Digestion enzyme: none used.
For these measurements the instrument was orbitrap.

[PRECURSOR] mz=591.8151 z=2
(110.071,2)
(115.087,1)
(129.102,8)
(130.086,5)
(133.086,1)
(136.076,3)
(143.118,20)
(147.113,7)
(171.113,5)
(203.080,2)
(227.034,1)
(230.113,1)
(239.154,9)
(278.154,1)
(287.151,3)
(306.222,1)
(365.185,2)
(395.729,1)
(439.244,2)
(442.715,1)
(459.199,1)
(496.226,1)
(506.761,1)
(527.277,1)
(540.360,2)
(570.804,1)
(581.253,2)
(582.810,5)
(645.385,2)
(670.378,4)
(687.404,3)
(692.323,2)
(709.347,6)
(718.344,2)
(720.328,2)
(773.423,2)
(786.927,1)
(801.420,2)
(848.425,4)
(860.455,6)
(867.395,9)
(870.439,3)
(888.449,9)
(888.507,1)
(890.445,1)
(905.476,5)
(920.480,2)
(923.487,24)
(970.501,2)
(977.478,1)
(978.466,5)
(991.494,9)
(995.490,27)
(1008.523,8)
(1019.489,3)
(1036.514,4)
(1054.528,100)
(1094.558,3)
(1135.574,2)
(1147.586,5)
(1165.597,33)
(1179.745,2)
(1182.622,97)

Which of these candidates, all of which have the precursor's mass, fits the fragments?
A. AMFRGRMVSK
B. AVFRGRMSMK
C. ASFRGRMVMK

Answer: B

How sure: 99%
Annotation: 147.113 y(1), 278.154 y(2), 365.185 y(3), 496.226 y(4), 709.347 y(6), 506.761 y(8)²⁺, 171.113 b(2), 687.404 b(6), 905.476 b(8), 1036.514 b(9), 129.102 y(1)-H2O, 130.086 y(1)-NH3, 692.323 y(6)-NH3, 848.425 y(7)-NH3, 995.490 y(8)-NH3, 1094.558 y(9)-NH3, 670.378 b(6)-NH3, 801.420 b(7)-NH3, 888.449 b(8)-NH3, 1019.489 b(9)-NH3, 143.118 a(2), 1008.523 a(9), 582.810 p-H2O²⁺, 1182.622 p